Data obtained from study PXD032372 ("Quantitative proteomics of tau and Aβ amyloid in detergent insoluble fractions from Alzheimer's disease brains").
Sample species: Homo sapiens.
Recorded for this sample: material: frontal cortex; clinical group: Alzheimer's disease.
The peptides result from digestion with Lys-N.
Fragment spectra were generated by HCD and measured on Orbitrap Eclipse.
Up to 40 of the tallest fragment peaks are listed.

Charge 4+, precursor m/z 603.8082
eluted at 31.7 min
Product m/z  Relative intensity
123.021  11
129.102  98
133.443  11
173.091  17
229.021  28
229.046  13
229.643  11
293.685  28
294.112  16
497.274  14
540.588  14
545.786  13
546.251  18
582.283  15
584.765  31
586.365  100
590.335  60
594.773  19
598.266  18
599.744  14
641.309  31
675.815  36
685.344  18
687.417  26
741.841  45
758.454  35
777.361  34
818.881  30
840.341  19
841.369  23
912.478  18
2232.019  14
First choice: KEAGLSQSHDDLSNATATPSVRK
ID confidence: good, 90%
Not ruled out: none in contention
Modifications: none
Calculated monoisotopic mass: 2411.2041 Da
Backbone bonds with an ion: 7 of 22
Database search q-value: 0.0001
Protein match: Phospholipid transfer protein C2CD2L (C2CD2L, O14523)
Residues: 655-677
Measured neutral mass: 2411.204 Da
Labelled peaks: y(5) at 586.365, y(1)-H2O at 129.102, b(14)++ at 741.841, b(13)-H2O++ at 675.815, y(7) at 758.454, b(15)++ at 777.361, b(11)++ at 584.765, b(12)++ at 641.309, b(16)-H2O++ at 818.881, y(5)++ at 293.685, y(6) at 687.417, int AT at 173.091